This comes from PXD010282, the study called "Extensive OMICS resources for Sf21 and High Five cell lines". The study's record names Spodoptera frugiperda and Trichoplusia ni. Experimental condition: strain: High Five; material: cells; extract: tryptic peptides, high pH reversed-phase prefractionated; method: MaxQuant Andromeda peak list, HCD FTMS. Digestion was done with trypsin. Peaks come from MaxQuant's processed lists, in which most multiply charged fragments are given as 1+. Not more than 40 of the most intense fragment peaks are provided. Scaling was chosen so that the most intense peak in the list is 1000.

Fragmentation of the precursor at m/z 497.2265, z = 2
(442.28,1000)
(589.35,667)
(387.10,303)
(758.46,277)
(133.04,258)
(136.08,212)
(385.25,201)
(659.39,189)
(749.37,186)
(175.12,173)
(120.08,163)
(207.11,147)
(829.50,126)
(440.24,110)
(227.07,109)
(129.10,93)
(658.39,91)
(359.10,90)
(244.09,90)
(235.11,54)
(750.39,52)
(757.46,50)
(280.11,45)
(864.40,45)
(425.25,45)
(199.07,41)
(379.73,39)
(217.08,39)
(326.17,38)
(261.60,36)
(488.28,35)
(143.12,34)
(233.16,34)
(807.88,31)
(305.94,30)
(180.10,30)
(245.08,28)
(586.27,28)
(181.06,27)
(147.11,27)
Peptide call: EDC[Carbamidomethyl]FGPIR
ID confidence: 65%
Other possibilities: EDC[Carbamidomethyl]FGPLR 35%
The I/L forms fit the peaks equally well.
Precursor neutral mass: 992.438 Da
Identified fragments (first sequence): 120.08 immonium F | 133.04 immonium C(cam) | 175.12 y1 | 217.08 a2 | 227.07 b2-H2O | 245.08 b2 | 385.25 y3 | 387.10 b3-H2O | 425.25 y4-NH3 | 442.28 y4 | 589.35 y5 | 749.37 y6 | 864.40 y7